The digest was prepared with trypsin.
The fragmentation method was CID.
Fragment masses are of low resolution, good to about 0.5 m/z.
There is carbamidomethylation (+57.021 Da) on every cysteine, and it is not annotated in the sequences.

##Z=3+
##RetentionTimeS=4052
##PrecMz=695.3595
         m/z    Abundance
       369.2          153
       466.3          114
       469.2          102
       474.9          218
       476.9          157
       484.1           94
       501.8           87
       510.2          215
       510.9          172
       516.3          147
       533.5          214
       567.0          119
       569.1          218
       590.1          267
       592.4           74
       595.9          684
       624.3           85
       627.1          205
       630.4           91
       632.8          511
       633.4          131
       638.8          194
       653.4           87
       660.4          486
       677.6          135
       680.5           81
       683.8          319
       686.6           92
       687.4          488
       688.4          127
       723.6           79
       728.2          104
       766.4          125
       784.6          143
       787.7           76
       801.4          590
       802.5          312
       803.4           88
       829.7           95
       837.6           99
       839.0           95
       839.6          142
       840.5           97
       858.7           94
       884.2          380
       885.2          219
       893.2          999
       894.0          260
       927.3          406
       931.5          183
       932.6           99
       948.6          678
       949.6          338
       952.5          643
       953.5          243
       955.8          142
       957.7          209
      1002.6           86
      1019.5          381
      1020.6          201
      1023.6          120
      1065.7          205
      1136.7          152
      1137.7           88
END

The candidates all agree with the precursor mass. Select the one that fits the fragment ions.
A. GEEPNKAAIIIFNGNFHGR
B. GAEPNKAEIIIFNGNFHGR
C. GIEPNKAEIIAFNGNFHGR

Answer: C (GIEPNKAEIIAFNGNFHGR). Series b and y, matched ions: 17 for A, 16 for B and 27 for C.

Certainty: very high
Annotated peaks:
369.2,y3
516.3,y4
630.4,y5
687.4,y6
801.4,y7
948.6,y8
474.9,y8(2+)
1019.5,y9
567.0,y10(2+)
723.6,y13(2+)
787.7,y14(2+)
893.2,y16(2+)
595.9,y16(3+)
957.7,y17(2+)
839.6,b8
952.5,b9
476.9,b9(2+)
1065.7,b10
533.5,b10(2+)
1136.7,b11
569.1,b11(2+)
728.2,b14(2+)
858.7,b16(2+)
927.3,b17(2+)
955.8,b18(2+)
931.5,y8-NH3
688.4,y6 M+1
802.5,y7 M+1
840.5,b8 M+1
932.6,y8-NH3 M+1
949.6,y8 M+1
953.5,b9 M+1
1020.6,y9 M+1
1137.7,b11 M+1